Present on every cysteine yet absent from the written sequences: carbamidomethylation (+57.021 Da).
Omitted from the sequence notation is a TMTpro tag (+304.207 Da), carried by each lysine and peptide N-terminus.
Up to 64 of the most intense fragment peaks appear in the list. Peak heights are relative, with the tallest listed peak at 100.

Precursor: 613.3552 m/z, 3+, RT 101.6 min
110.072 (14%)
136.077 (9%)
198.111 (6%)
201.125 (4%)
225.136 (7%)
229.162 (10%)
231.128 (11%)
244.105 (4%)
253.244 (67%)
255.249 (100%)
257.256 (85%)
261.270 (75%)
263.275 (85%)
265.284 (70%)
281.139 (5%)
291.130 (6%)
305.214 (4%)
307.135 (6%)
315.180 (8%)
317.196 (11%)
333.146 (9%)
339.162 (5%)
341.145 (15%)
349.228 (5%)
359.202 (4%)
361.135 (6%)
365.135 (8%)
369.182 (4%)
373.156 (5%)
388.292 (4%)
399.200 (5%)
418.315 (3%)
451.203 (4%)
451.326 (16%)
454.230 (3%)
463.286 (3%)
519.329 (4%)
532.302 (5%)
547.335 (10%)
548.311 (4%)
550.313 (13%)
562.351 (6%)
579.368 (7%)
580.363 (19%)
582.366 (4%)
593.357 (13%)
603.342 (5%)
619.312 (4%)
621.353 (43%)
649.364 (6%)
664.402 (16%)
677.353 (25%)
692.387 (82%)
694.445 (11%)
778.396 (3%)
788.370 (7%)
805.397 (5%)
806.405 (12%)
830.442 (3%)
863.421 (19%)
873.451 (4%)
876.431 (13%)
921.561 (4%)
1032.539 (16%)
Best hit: TGSAAPQDLLEK - 0.99
Modified residues: only the fixed ones
Elemental formula: C68[13C]14H138N16[15N]4O26
Monoisotopic mass: 1837.0442 Da
Mass error: -0.2 ppm
Matched intensity: 24%
Bonds covered: 8 of 11
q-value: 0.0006
Residues the ladder does not order: T1-G2, P6-Q7
Peak annotations: 305.214 tag ion, 341.145 PQD internal, 451.326 y1, 454.230 PQDL internal, 463.286 b2, 532.302 b3-H2O, 550.313 b3, 562.351 y2-H2O, 580.363 y2, 593.357 a4, 603.342 b4-H2O, 621.353 b4, 692.387 b5, 921.561 y5, 1032.539 b8

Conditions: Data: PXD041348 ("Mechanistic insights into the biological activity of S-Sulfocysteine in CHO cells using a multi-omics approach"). The sample was taken from Cricetulus griseus. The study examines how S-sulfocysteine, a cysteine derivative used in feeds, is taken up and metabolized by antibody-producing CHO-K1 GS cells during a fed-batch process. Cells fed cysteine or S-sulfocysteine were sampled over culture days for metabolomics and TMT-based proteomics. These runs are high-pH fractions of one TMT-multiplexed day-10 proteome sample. The sample: run type: fraction series; strain: CHO-K1 GS; material: cells; extract: tryptic peptides, high pH reversed-phase fraction; fraction: fraction 2. Cleaved with trypsin. Instrument of acquisition: timsTOF Pro.